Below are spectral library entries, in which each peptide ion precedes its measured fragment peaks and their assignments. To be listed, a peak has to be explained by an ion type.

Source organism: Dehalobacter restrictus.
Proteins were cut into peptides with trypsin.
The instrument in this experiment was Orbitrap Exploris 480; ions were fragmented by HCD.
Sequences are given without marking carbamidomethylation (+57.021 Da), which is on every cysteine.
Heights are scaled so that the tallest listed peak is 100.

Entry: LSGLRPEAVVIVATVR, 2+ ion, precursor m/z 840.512
175.119/54 = y1+
201.123/8 = b2+
240.134/9 = b3-H2O+
257.161/8 = y2-NH3+
258.145/8 = b3+
358.208/8 = y3-NH3+
462.269/6 = b9++
510.303/11 = b5-NH3+
511.803/15 = b10++
527.330/38 = b5+
568.345/15 = b11++
577.350/6 = y11++
617.879/7 = b12++
646.888/9 = y12-NH3++
658.424/6 = y6+
753.424/15 = b7+
757.492/11 = y7+
831.507/44 = parent-H2O++
832.005/52 = parent-NH3++
856.561/8 = y8+
923.531/10 = b9+
927.597/20 = y9+
1022.599/27 = b10+
1135.682/23 = b11+
1153.693/100 = y11+
1234.751/11 = b12+
1292.770/7 = y12-NH3+
1305.788/11 = b13+
1406.835/7 = b14+
1477.913/10 = a15+
1505.903/14 = b15+
Conf.: 0.99